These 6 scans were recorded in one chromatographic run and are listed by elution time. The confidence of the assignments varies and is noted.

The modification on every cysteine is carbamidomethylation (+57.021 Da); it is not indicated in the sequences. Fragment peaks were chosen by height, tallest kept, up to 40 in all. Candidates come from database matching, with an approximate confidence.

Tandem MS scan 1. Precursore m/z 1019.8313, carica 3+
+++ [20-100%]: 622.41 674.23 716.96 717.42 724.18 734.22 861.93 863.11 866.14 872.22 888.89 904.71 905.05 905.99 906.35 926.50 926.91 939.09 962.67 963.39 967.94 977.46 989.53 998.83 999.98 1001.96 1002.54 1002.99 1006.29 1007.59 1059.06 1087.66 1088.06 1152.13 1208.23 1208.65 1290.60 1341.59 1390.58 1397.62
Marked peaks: 622.41 [y6], 716.96 [y14^2], 1208.23 [y23^2], 1397.62 [y26^2], 905.05 [b16^2]
Top candidate: YVDTYNQGSSSMYQSPPVQSSKPPIPAK with an M+1 precursor - doubtful or YVDTYNQGSSSMYQSPPVQ(deam)SSKPPIPAK - doubtful

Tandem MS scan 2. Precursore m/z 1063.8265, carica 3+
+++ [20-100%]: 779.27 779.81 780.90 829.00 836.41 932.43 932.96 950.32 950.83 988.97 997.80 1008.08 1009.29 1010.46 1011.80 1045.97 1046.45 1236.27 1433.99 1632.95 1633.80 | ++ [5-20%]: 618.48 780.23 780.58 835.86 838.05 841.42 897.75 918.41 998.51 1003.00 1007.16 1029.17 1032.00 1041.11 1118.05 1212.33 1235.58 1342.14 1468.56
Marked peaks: 1010.46 [y10], 1235.58 [y12], 618.48 [y12^2], 779.27 [y15^2], 836.41 [y16^2], 918.41 [y17^2], 1046.45 [y19-H2O^2]
Top candidate: QQPPAGSTPSQQFYNPPQPQPSMYDGAGGR with an M+1 precursor - tentative

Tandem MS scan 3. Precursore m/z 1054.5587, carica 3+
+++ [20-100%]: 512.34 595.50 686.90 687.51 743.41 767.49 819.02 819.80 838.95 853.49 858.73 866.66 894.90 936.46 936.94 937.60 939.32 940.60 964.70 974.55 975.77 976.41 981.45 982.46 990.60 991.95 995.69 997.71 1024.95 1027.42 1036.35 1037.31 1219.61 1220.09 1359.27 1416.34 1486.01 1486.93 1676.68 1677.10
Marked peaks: 767.49 [y8], 866.66 [y9], 1677.10 [y17], 838.95 [y17^2], 1037.31 [y21^2], 1220.09 [y26^2], 936.46 [y29^3], 512.34 [b4], 975.77 [b9], 1486.01 [b15], 1359.27 [b28^2], 1416.34 [b29^2], 991.95 [b20-NH3^2]
Top candidate: NQIRPDGPPGGVLALPEDGN(deam)LLAVGGHANPSK - leaning or NQIRPDGPPGGVLALPEDGNLLAVGGHANPSK with an M+1 precursor - doubtful

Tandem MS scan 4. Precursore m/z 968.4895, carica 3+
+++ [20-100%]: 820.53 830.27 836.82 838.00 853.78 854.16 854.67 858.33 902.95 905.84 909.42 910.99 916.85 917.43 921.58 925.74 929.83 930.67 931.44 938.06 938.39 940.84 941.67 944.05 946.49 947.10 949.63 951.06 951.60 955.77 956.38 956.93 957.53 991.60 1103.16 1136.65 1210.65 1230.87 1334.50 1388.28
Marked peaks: 991.60 [y8], 1334.50 [y11], 838.00 [y14^2], 1103.16 [y20^2], 1388.28 [y25^2], 956.93 [b18^2], 1136.65 [b21^2]
Top candidate: KQDITITGASTLPKDEVDQ(deam)MVQEAER - doubtful or KQDITITGASTLPKDEVDQMVQ(deam)EAER - doubtful
The fragments leave the site open.

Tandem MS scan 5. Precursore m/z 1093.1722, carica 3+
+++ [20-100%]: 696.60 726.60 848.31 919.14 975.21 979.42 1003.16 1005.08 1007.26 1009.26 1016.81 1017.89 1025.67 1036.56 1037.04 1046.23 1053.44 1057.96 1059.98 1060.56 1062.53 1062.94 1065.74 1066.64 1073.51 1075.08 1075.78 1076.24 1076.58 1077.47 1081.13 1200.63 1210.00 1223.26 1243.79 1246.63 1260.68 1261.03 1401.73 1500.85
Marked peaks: no ion series assigned
Top candidate: unidentified

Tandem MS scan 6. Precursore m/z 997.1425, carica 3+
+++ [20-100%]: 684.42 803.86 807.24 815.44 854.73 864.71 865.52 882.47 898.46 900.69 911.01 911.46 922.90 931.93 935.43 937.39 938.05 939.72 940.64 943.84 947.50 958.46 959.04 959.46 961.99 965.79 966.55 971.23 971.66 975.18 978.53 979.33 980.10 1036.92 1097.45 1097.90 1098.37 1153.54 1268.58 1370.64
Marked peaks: 684.42 [y5], 1097.45 [y8], 971.66 [y16^2], 911.01 [b16^2]
Top candidate: DALRLPSFM(ox)GQQPFDTASYYAQFYR with an M+1 precursor - doubtful

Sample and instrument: The sample analysed here came from Arabidopsis thaliana. Sample conditions: strain: Col-0; material: seedlings; time: 12 days growth; extract: Strep-Tactin affinity purification of TST-AGO1 complexes. Digested with trypsin. Instrument and fragmentation method: Orbitrap Fusion, CID. The fragment scans are low resolution (about ±0.5 m/z).